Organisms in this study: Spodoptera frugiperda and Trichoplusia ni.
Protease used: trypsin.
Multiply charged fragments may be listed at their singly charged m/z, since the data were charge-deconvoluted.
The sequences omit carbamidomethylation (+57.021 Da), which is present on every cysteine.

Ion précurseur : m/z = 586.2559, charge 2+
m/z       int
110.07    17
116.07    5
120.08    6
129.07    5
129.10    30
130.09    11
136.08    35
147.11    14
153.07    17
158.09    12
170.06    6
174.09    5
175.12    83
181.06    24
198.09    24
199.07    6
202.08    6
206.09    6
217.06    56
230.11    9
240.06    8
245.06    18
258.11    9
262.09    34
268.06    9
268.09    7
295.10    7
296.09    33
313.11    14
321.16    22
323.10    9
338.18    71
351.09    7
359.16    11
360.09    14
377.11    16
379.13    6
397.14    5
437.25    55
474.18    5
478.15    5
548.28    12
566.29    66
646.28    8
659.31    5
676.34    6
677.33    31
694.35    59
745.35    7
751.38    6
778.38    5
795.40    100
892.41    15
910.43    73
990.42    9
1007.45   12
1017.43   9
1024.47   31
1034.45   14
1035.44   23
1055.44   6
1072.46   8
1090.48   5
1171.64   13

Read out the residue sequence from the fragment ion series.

The precursor appears at m/z 586.2559 with charge 2+; its neutral mass is 1170.497 Da.

With water plus a proton (19.018) as the starting point, the y ladder from the C-terminus reads:
y1 175.12: +156.10 = R
y2 338.18: +163.06 = Y
y3 437.25: +99.07 = V
y4 566.29: +129.04 = E
y5 694.35: +128.06 = Q
y6 795.40: +101.05 = T
y7 910.43: +115.03 = D
y8 1024.47: +114.04 = N
Interval from the last y ion to the full peptide (MH+): 147.03 = M(+15.99)

From a start of one proton (1.007), the b ions read from the N-terminal end:
b2 262.09: +261.08 = possibly C(+57.02) + T, or M(+15.99) + N (order not shown)
b3 377.11: +115.02 = D

This spectrum was matched to M(ox)NDTQEVYR, which has a computed mass of 1170.498 Da.

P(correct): 0.99
What each peak is: 136.08 = Y immonium; 158.09 = y1-NH3+; 175.12 = y1+; 198.09 = b2-CH4SO+; 230.11 = internal-TQ; 245.06 = b2-NH3+; 258.11 = internal-QE; 262.09 = b2+; 313.11 = b3-CH4SO+; 321.16 = y2-NH3+; 338.18 = y2+; 359.16 = internal-TQE; 360.09 = b3-NH3+; 377.11 = b3+; 437.25 = y3+; 474.18 = internal-DTQE; 548.28 = y4-H2O+; 566.29 = y4+; 676.34 = y5-H2O+; 677.33 = y5-NH3+; 694.35 = y5+; 778.38 = y6-NH3+; 795.40 = y6+; 892.41 = y7-H2O+; 910.43 = y7+; 1007.45 = y8-NH3+; 1024.47 = y8+